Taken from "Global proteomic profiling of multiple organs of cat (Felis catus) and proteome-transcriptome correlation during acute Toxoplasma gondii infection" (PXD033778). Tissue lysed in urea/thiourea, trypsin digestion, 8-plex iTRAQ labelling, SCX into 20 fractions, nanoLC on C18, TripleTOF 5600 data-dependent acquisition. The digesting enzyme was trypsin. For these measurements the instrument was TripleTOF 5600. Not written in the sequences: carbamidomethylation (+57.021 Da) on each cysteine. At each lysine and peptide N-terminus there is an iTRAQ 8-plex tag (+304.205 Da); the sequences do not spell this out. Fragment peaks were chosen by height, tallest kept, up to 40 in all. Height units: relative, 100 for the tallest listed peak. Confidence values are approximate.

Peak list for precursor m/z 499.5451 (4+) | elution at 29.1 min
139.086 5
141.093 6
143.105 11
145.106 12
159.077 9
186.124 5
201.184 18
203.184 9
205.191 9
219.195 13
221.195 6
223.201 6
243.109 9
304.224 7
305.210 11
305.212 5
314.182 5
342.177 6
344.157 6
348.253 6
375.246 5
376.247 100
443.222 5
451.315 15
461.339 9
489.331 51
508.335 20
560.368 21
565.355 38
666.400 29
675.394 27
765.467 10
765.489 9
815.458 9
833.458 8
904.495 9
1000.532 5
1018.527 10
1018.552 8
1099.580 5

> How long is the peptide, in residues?
15 residues.

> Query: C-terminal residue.
Lysine, K.

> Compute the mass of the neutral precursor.
The calculation (m/z − 1.00728) × 4 returns 1994.151 Da.

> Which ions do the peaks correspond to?
451.315 -> y1 +K; 508.335 -> y2 +G; 565.355 -> y3 +G; 666.400 -> y4 +T; 765.467 -> y5 +V; 376.247 -> b1 +A; 489.331 -> b2 +I; 560.368 -> b3 +A; 675.394 -> b4 +D; 833.458 -> b6 +TG; 904.495 -> b7 +A; 1018.552 -> b8 +N; 815.458 -> b6-H2O; 1000.532 -> b8-H2O; 1099.580 -> b9-H2O; 348.253 -> a1; 461.339 -> a2; 159.077 -> internal-TG; 243.109 -> internal-GAN; 344.157 -> internal-TGAN; 305.210 -> tag ion

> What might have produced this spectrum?
AIADTGANVIVTGGK
Match probability: 0.99

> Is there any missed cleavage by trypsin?
None were missed.

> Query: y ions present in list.
y1, y2, y3, y4 and y5.

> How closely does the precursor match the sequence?
Theory gives m/z 499.5478; the error is then -5.4 ppm.

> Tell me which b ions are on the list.
b1, b2, b3, b4, b6, b7 and b8.